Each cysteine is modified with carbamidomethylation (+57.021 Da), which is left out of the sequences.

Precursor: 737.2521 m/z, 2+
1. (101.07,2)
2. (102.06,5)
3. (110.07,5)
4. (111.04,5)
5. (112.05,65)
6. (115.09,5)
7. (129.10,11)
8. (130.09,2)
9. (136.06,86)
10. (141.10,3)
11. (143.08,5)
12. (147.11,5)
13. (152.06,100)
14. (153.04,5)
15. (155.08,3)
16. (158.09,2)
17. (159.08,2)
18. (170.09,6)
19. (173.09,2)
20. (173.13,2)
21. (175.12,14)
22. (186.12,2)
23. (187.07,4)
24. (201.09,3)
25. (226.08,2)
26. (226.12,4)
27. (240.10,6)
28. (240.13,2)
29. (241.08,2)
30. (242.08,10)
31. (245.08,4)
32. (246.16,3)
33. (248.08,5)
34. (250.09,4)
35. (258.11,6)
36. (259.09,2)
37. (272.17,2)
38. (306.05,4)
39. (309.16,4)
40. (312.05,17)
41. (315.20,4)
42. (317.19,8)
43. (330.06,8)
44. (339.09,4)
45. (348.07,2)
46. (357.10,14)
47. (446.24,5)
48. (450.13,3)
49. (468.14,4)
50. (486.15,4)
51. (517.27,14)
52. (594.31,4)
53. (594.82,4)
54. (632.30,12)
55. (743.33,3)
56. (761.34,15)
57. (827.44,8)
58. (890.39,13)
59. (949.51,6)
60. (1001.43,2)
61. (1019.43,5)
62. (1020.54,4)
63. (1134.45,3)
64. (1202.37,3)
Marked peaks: 761.34 y7 | 357.10 b4-H3PO4 | 517.27 y5 | 175.12 y1 | 890.39 y8 | 632.30 y6 | 242.08 b3-H3PO4 | 317.19 y3 | 102.06 imm. E | 446.24 y4 | 1019.43 y9 | 486.15 b5-H3PO4 | 246.16 y2 | 743.33 y7-H2O | 1134.45 y10 | 158.09 y1-NH3
Peptide matches:
- GS(ph)DDEEEDAEAAR [0.99]
Modifications: phosphorylation on S2
Protein match: Elongation factor 1-beta (NCU06035, Q7S4F0)
Protein positions: 111-123
Taxon: Neurospora crassa
Precursor neutral mass: 1472.490 Da

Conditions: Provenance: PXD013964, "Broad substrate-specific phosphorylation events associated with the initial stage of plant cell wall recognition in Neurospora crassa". Material from Neurospora crassa was analysed. The protease here was trypsin. The peptides were measured on Q Exactive.